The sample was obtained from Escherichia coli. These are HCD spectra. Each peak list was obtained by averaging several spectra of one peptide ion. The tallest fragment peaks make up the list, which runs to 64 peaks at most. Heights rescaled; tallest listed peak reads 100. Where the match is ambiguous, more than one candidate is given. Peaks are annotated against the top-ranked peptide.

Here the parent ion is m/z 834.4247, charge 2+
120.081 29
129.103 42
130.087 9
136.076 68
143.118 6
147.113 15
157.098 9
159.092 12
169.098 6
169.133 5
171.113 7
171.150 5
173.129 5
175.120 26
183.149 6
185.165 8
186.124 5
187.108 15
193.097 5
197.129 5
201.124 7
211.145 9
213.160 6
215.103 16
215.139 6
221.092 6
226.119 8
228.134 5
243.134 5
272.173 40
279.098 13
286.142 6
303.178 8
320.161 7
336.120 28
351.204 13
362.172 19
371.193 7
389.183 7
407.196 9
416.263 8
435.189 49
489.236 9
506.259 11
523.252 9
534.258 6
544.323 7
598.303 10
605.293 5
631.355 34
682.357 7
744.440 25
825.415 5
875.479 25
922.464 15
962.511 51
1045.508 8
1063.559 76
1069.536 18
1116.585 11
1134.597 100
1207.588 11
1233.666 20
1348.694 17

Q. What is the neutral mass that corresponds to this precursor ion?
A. With 1.00728 as the proton mass, (m/z − 1.00728) × 2 = 1666.835 Da.

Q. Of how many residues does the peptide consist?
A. 15 amino acid residues.

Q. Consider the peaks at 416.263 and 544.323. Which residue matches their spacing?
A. That is a gap of 128.060, so it matches glutamine (Q) (residue mass 128.059).

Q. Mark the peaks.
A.
129.10  a2
136.08  imm Y
143.12  internal VA-28
157.10  b2
171.11  internal VA
173.13  internal IS-28
175.12  y1
187.11  internal DV-28
193.10  internal GY-28
201.12  internal IS
215.10  internal DV
221.09  internal GY
279.10  internal YD
286.14  internal DVA
303.18  y2
320.16  b3
336.12  internal GYD
407.20  a4
416.26  y3
435.19  b4
506.26  a5
534.26  b5
544.32  y4
605.29  b6
631.36  y5
744.44  y6
825.42  precursor-18^2
875.48  y7
962.51  y8
1063.56  y9
1116.59  y10-18
1134.60  y10
1233.67  y11
1348.69  y12

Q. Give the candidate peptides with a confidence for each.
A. VGYDVATSMISQLQR - 99%

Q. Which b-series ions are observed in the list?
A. b2, b3, b4, b5 and b6.

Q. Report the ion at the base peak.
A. The ion y10 accounts for m/z 1134.597: the last 10 residues (ATSMISQLQR), charge 1+.

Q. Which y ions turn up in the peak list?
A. y1, y2, y3, y4, y5, y6, y7, y8, y9, y10, y11 and y12.

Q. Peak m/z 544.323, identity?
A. What appears at m/z 544.323 is y4, namely the last 4 residues (QLQR), charge 1+.